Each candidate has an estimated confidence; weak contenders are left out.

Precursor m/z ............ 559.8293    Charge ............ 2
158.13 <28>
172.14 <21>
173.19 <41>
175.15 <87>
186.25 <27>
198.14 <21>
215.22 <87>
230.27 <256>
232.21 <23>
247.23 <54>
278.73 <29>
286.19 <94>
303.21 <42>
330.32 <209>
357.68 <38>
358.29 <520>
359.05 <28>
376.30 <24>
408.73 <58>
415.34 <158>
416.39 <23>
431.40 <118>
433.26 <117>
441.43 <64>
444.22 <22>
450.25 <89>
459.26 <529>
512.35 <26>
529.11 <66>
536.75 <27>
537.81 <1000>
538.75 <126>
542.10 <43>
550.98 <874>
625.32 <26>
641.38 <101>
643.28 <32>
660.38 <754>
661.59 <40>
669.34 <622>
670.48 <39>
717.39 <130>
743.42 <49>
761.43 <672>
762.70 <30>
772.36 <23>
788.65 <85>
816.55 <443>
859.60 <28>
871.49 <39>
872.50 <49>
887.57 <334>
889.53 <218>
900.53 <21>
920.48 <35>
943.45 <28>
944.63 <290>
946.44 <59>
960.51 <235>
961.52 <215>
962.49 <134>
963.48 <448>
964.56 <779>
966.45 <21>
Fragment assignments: 175.15: y1, 232.21: y2, 303.21: y3, 450.25: y4, 660.38: y6, 761.43: y7, 358.29: b1, 459.26: b2, 669.34: b4, 816.55: b5, 887.57: b6, 944.63: b7, 158.13: y1-NH3, 215.22: y2-NH3, 286.19: y3-NH3, 433.26: y4-NH3, 743.42: y7-H2O, 441.43: b2-H2O, 330.32: a1, 431.40: a2, 859.60: a6, 550.98: precursor-H2O^2, 670.48: b4 isotope
Best match: [TMT6plex]-QTPIFAGR (prob. 99%)
Elemental formula: C48[13C]4H84N13[15N]O13 | Precursor mass error: -0.6 ppm | Share of listed intensity explained: 56% | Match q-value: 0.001 | Protein: 40S ribosomal protein S11 (PAPYR_2802, A0ABQ8UUB4) | Neutral mass: 1117.644 Da

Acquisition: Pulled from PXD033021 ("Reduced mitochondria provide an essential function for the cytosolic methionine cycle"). The material is from Paratrimastix pyriformis. Experimental condition: material: cells; tmt channels: differential centrifugation subcellular fractions (LOPIT). Proteolysis: trypsin. MS/MS on Orbitrap Fusion, fragmentation by CID. MS2 resolution: low (0.5 m/z tolerance).